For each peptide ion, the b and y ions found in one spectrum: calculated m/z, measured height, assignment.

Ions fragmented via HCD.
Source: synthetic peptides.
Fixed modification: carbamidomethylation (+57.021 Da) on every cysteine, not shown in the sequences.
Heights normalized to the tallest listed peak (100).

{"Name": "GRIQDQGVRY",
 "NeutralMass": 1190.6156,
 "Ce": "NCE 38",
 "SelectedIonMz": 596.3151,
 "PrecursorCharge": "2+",
 "x": [182.081, 214.130, 285.653, 327.214, 338.182, 369.182, 378.193, 455.272, 494.272, 505.778, 570.299, 622.331, 698.358, 737.358, 755.379, 854.448, 865.416, 978.500],
 "height": [27, 16, 2, 5, 6, 5, 2, 8, 13, 12, 100, 70, 9, 31, 35, 18, 29, 28],
 "label": ["y1", "b2", "b5(2+)", "b3", "y2", "y6(2+)", "b7(2+)", "b4", "y4", "b9(2+)", "b5", "y5", "b6", "y6", "b7", "b8", "y7", "y8"]}

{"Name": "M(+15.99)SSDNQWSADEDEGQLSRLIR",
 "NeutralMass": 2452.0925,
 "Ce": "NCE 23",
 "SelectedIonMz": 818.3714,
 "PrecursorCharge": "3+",
 "x": [175.119, 235.075, 322.107, 379.256, 437.134, 471.796, 536.317, 551.177, 593.831, 658.352, 679.235, 715.865, 751.384, 794.900, 865.315, 887.940, 951.969, 1008.990, 1066.504, 1071.627, 1110.020, 1153.536],
 "height": [3, 28, 4, 1, 8, 4, 11, 7, 4, 12, 9, 15, 28, 100, 4, 85, 19, 23, 25, 2, 46, 12],
 "label": ["y1", "b2", "b3", "y6(2+)", "b4", "y8(2+)", "y9(2+)", "b5", "y10(2+)", "y11(2+)", "b6", "y12(2+)", "y13(2+)", "y14(2+)", "b7", "y15(2+)", "y16(2+)", "y17(2+)", "y18(2+)", "y9", "y19(2+)", "y20(2+)"]}

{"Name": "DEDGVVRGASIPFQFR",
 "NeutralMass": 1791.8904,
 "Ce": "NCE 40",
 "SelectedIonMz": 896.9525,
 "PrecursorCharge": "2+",
 "x": [175.119, 245.077, 322.187, 360.104, 417.125, 450.246, 493.731, 516.194, 550.273, 589.825, 597.314, 598.799, 615.262, 639.359, 688.893, 694.367, 717.404, 736.362, 771.363, 774.918, 807.451, 828.385, 839.439, 894.483, 899.422, 965.520, 986.454, 1022.542, 1099.538, 1277.711, 1343.659, 1471.718, 1618.786],
 "height": [74, 40, 18, 21, 48, 10, 1, 15, 1, 5, 4, 1, 3, 4, 2, 51, 100, 1, 7, 12, 8, 1, 26, 12, 2, 8, 18, 44, 22, 1, 6, 2, 1],
 "label": ["y1", "b2", "y2", "b3", "b4", "y3", "b10(2+)", "b5", "b11(2+)", "y10(2+)", "y4", "b12(2+)", "b6", "y11(2+)", "y12(2+)", "y5", "y13(2+)", "b14(2+)", "b7", "y14(2+)", "y6", "b8", "y15(2+)", "y7", "b9", "y8", "b10", "y9", "b11", "y11", "b13", "b14", "b15"]}

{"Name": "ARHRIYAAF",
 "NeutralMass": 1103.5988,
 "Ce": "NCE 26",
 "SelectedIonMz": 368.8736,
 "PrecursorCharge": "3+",
 "x": [166.086, 228.146, 237.123, 261.156, 317.698, 399.230, 434.749, 470.267, 868.490],
 "height": [50, 1, 3, 2, 1, 7, 47, 100, 1],
 "label": ["y1", "b2", "y2", "b4(2+)", "b5(2+)", "b6(2+)", "b7(2+)", "b8(2+)", "b7"]}

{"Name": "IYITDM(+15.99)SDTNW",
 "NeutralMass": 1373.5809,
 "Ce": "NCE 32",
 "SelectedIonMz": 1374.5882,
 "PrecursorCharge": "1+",
 "x": [277.155, 319.140, 390.239, 491.286, 606.313, 622.247, 753.349, 955.408],
 "height": [100, 9, 23, 18, 28, 15, 19, 16],
 "label": ["b2", "y2", "b3", "b4", "b5", "y5", "b6", "b8"]}

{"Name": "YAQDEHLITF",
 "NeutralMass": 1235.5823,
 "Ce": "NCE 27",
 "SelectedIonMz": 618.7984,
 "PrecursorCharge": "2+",
 "x": [166.086, 235.108, 267.134, 363.166, 372.651, 429.193, 478.193, 485.735, 501.748, 536.259, 537.267, 607.236, 630.361, 744.295, 759.404, 857.379, 874.430, 970.463, 1002.489, 1071.510, 1073.526],
 "height": [46, 32, 100, 6, 8, 17, 4, 5, 4, 9, 1, 3, 5, 24, 3, 60, 12, 68, 21, 15, 17],
 "label": ["y1", "b2", "y2", "b3", "b6(2+)", "b7(2+)", "b4", "b8(2+)", "y8(2+)", "b9(2+)", "y9(2+)", "b5", "y5", "b6", "y6", "b7", "y7", "b8", "y8", "b9", "y9"]}

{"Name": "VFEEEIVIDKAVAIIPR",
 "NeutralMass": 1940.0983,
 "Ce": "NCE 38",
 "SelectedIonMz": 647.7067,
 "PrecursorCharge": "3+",
 "x": [175.119, 247.144, 272.172, 370.245, 376.187, 385.256, 434.292, 491.806, 498.340, 505.229, 548.348, 569.377, 597.882, 634.272, 654.424, 668.445, 718.945, 739.482, 747.356, 783.467, 847.988, 867.577, 921.522, 982.604, 1095.688, 1194.757, 1307.841, 1436.884],
 "height": [15, 42, 41, 1, 7, 27, 8, 5, 29, 3, 7, 81, 14, 6, 4, 60, 6, 82, 7, 2, 7, 71, 2, 100, 88, 55, 11, 5],
 "label": ["y1", "b2", "y2", "y7(2+)", "b3", "y3", "y8(2+)", "y9(2+)", "y4", "b4", "y10(2+)", "y5", "y11(2+)", "b5", "y12(2+)", "y6", "y13(2+)", "y7", "b6", "y14(2+)", "y15(2+)", "y8", "y16(2+)", "y9", "y10", "y11", "y12", "y13"]}

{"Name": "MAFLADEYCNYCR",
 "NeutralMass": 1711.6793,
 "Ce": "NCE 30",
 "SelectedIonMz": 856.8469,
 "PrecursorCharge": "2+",
 "x": [175.119, 203.085, 335.150, 350.153, 463.237, 498.213, 534.274, 612.256, 755.808, 772.286, 935.350, 1064.392, 1179.419, 1250.457, 1363.541, 1510.609],
 "height": [8, 41, 10, 67, 7, 8, 2, 12, 2, 30, 42, 34, 66, 100, 24, 6],
 "label": ["y1", "b2", "y2", "b3", "b4", "y3", "b5", "y4", "y11(2+)", "y5", "y6", "y7", "y8", "y9", "y10", "y11"]}

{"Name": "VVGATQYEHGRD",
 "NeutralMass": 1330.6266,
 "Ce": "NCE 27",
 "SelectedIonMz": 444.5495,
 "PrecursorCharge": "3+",
 "x": [134.045, 199.144, 290.146, 347.167, 484.226, 503.223, 538.741, 567.252, 613.269, 616.786, 776.332, 904.391],
 "height": [46, 16, 6, 8, 10, 22, 8, 100, 10, 23, 19, 5],
 "label": ["y1", "b2", "y2", "y3", "y4", "y8(2+)", "y9(2+)", "y10(2+)", "y5", "y11(2+)", "y6", "y7"]}

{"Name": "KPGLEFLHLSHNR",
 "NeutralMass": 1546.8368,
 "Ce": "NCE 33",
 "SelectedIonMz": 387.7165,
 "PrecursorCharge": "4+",
 "x": [175.119, 213.614, 226.155, 255.137, 257.130, 263.155, 283.176, 289.162, 292.831, 308.176, 313.672, 341.854, 382.202, 396.261, 422.563, 426.221, 438.744, 461.761, 473.921, 512.278, 513.253, 525.303, 576.799, 626.337, 633.341, 661.852, 672.372, 710.378, 763.396, 785.456, 876.480, 1023.548, 1152.591],
 "height": [19, 7, 7, 9, 6, 1, 8, 21, 2, 1, 6, 1, 77, 12, 1, 19, 15, 1, 6, 14, 100, 11, 12, 80, 4, 17, 6, 1, 35, 1, 9, 5, 2],
 "label": ["y1", "y3(2+)", "b2", "y6(3+)", "y4(2+)", "b5(2+)", "b3", "y2", "y7(3+)", "b8(3+)", "y5(2+)", "y8(3+)", "y6(2+)", "b4", "y10(3+)", "y3", "y7(2+)", "b8(2+)", "y12(3+)", "y8(2+)", "y4", "b5", "y9(2+)", "y5", "y10(2+)", "y11(2+)", "b6", "y12(2+)", "y6", "b7", "y7", "y8", "y9"]}